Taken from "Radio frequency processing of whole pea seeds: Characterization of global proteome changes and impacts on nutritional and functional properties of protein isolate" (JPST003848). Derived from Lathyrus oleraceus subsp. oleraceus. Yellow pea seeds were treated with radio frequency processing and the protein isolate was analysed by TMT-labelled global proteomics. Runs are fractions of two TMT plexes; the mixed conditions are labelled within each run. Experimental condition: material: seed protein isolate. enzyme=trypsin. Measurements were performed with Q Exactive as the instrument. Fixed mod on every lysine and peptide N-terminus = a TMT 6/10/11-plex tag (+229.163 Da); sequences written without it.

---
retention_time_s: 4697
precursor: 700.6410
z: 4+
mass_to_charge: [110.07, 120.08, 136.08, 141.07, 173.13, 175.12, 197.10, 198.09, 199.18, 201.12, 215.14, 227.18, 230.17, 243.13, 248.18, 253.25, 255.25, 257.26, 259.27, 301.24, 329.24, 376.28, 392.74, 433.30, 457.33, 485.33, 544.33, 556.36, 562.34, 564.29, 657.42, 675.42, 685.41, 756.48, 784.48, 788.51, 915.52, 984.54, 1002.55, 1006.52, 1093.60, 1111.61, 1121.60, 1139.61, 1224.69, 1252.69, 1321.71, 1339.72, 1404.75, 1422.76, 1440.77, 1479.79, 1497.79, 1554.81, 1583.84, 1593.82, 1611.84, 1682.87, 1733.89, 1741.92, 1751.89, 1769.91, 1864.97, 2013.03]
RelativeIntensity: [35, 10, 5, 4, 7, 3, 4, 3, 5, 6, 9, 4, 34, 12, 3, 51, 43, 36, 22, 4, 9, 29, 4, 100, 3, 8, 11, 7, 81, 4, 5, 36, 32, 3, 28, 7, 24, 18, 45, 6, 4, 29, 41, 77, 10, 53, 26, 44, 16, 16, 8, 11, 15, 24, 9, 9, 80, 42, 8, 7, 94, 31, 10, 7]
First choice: VGVAEVMSHISTGGGASLELLEGK (confidence 0.99)
Modifications: only the fixed ones; Chemical formula: C116[13C]8H209N29[15N]2O39S; Calculated mass: 2798.5254 Da; Mass error: +3.4 ppm; Backbone bonds with an ion: 21 of 23; Species: Pisum sativum; Precursor neutral mass: 2798.535 Da
Annotated peaks:
immonium H: 110.07
int IS-CO: 173.13
int LL-CO: 199.18
int IS: 201.12
int LE-CO: 215.14
int LL: 227.18
whole tag: 230.17
int LE: 243.13
a1: 301.24
b1: 329.24
y1: 376.28
y2: 433.30
a3: 457.33
b3: 485.33
y3-H2O: 544.33
b4: 556.36
y3: 562.34
y4-H2O: 657.42
y4: 675.42
b5: 685.41
a6: 756.48
b6: 784.48
y5: 788.51
b7: 915.52
b8-H2O: 984.54
b8: 1002.55
b19 2+: 1006.52
a9: 1111.61
b9-H2O: 1121.60
b9: 1139.61
a10: 1224.69
b10: 1252.69
b11-H2O: 1321.71
b11: 1339.72
b12-H2O: 1422.76
b12: 1440.77
b13-H2O: 1479.79
b13: 1497.79
b14: 1554.81
a15: 1583.84
b15-H2O: 1593.82
b15: 1611.84
b16: 1682.87
a17: 1741.92
b17-H2O: 1751.89
b17: 1769.91
b18-H2O: 1864.97